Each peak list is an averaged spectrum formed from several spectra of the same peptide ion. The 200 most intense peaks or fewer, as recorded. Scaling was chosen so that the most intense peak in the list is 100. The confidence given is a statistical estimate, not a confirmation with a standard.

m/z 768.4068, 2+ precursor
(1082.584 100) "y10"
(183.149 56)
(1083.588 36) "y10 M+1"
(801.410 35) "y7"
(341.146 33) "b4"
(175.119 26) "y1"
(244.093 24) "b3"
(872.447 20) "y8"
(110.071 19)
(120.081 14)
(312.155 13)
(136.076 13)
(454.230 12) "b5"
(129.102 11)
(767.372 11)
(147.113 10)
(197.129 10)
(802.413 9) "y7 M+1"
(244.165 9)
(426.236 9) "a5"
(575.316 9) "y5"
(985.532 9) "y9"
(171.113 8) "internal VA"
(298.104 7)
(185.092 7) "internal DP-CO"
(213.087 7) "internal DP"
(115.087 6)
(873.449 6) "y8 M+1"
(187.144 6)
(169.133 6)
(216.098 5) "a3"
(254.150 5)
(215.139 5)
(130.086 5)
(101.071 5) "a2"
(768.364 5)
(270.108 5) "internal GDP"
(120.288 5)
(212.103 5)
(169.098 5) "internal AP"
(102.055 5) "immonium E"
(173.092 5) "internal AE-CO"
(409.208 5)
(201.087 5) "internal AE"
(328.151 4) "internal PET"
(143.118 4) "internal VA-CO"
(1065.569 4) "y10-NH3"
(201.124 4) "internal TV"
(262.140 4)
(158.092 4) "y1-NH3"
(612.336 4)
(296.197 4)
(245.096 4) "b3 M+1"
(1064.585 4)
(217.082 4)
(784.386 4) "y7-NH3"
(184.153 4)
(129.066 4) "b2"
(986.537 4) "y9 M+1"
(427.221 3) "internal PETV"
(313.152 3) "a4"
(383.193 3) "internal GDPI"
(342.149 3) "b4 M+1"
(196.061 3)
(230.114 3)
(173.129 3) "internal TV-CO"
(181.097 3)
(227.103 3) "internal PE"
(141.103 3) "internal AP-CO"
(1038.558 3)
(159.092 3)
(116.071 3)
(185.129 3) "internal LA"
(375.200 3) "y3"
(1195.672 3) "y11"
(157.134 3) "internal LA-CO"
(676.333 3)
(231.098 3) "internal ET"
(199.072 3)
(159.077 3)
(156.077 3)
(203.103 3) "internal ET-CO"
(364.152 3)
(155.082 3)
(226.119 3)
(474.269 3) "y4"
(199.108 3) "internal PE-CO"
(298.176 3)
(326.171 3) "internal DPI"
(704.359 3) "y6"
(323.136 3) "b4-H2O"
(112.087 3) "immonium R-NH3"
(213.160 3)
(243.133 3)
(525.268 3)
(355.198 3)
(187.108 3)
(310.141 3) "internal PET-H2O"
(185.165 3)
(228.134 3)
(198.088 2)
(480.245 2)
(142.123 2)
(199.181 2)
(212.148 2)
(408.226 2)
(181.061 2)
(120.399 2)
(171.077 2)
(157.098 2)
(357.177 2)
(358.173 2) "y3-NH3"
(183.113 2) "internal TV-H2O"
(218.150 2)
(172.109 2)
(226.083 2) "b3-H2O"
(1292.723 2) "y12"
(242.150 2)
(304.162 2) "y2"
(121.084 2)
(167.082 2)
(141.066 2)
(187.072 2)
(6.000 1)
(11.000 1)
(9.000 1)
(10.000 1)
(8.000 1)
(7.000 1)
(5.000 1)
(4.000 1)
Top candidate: AGDPIPLAPETVAER
Conf.: very strong, 99%
Cleavages seen: 13 of 14
Protein match: D-tagatose-1,6-bisphosphate aldolase subunit GatZ (gatZ, P0C8J8)
Position in protein: 130-144
Taxon: Escherichia coli
Order taken from the database: A1-G2

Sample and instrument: Sample species: Escherichia coli. Note that fragmentation was by HCD.